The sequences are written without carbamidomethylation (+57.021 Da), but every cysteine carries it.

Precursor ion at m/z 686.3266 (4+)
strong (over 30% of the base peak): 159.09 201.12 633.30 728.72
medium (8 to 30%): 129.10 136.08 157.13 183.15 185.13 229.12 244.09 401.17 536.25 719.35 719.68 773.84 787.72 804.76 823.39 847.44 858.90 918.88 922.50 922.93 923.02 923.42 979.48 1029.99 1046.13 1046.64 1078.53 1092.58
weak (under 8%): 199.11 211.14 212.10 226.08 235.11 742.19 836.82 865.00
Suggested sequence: DIGDWPTLGAAVSGGARCHSTPPPHDA, 0.90
Formula: C117H176N36O39S
Intensity explained: 54%
Bonds covered: 11 of 26
From protein: La-related protein 1-like (LOC113508673, A0A7E5X2W4)
Position in protein: 225-251
Protein's organism: Trichoplusia ni
Precursor neutral mass: 2741.277 Da
Stretches of unproven order: D1-I2, G3-D4, G9-A10, S13-T21, P23-A27
Labelled peaks:
536.25  y5+
633.30  y6+
773.84  y15++
823.39  y16++
858.90  y17++
922.93  y19++
979.48  y20++
1029.99  y21++
1078.53  y22++
719.35  y22+++
229.12  b2+
401.17  b4+
201.12  a2+
199.11  int. PT
159.09  imm. W
719.68  y22+++ M+1
923.42  y19++ M+1

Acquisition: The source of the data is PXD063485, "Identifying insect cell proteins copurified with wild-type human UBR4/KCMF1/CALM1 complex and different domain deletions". Sample origin: Trichoplusia ni. Experimental condition: strain: High Five cells; material: purified recombinant human UBR4/KCMF1/CALM1 complex with copurified insect proteins; extract: HisTrap affinity and size-exclusion purification. Proteolytic enzyme: Asp-N. MS instrument: Orbitrap Exploris 480 | fragmentation: HCD.